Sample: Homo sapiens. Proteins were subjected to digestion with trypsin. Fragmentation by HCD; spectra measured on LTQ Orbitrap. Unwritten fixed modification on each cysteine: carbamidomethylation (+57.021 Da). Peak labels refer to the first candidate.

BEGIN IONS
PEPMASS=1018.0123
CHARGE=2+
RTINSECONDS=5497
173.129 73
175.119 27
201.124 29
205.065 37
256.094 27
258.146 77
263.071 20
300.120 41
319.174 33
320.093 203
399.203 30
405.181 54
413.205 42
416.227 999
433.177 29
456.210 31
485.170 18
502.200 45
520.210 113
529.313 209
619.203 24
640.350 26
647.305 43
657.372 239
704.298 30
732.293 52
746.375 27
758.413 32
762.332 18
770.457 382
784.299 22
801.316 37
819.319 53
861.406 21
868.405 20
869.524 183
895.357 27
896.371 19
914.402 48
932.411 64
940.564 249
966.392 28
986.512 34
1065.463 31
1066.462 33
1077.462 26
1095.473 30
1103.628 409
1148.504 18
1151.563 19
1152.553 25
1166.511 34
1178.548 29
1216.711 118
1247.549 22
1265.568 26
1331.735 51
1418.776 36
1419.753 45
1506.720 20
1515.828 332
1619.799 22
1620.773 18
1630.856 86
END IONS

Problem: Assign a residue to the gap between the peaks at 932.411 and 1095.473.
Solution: Taking the difference yields 163.062, in agreement with tyrosine (Y), residue mass 163.063.

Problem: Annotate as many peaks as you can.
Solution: 175.119 -> y1 | 319.174 -> y3 | 416.227 -> y4 | 529.313 -> y5 | 657.372 -> y6 | 770.457 -> y7 | 869.524 -> y8 | 940.564 -> y9 | 1103.628 -> y10 | 1216.711 -> y11 | 1331.735 -> y12 | 1418.776 -> y13 | 1515.828 -> y14 | 758.413 -> y14 2+ | 1630.856 -> y15 | 201.124 -> b2 | 258.146 -> b3 | 405.181 -> b4 | 520.210 -> b5 | 704.298 -> b7 | 819.319 -> b8 | 932.411 -> b9 | 1095.473 -> b10 | 1166.511 -> b11 | 1265.568 -> b12 | 1506.720 -> b14 | 1619.799 -> b15 | 399.203 -> y4-NH3 | 640.350 -> y6-NH3 | 456.210 -> b5-CH4SO | 502.200 -> b5-H2O | 801.316 -> b8-H2O | 868.405 -> b9-CH4SO | 914.402 -> b9-H2O | 1077.462 -> b10-H2O | 1148.504 -> b11-H2O | 173.129 -> a2 | 205.065 -> internal GM[Oxidation] | 263.071 -> internal M[Oxidation]D | 300.120 -> internal DPS | 320.093 -> internal GM[Oxidation]D | 413.205 -> internal PSDI | 433.177 -> internal IGM[Oxidation]D | 647.305 -> internal PSDIYA

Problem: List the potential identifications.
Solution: {"SIGM[Oxidation]DPSDIYAVIQIPGSR": 0.99}

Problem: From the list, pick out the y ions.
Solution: y1, y3, y4, y5, y6, y7, y8, y9, y10, y11, y12, y13, y14 and y15.